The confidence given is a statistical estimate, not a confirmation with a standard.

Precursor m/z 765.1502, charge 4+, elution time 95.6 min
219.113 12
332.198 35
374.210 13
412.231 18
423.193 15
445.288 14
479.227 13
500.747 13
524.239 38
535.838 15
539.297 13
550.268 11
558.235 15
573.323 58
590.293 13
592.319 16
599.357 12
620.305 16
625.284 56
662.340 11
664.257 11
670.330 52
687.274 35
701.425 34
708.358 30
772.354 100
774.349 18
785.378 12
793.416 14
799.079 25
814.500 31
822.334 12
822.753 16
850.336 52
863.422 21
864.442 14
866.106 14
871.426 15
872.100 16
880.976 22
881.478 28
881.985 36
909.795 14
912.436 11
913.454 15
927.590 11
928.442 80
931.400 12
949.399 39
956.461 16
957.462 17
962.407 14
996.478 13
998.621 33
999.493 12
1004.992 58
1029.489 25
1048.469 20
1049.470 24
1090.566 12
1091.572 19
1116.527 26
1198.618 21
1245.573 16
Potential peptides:
1. AFLLM(ox)ASQYQQPHENDVAALLKPISEK - 90%
Molecular formula: C137H217N35O42S
Theoretical neutral mass: 3056.5641 Da
Mass error: +2.5 ppm
Matched intensity: 27%
Neutral mass: 3056.572 Da
Fragment annotation: y5 573.323, y16++ 2nd isotope 881.985, b3 332.198, y6 701.425, y9 998.621, y7 814.500, y16++ isotope 881.478, y21+++ 799.079, y16++ 880.976, y22+++ 822.753, b5 592.319, b4 445.288, int. LLM(ox) 374.210, y19++ 1090.566, b6-CH4SO 599.357, b2 219.113, y8 927.590

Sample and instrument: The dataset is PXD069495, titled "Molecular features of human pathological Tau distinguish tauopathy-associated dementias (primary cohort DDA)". The sample originates from Homo sapiens. Protein cleavage by trypsin. Tandem mass spectra were obtained on timsTOF Pro.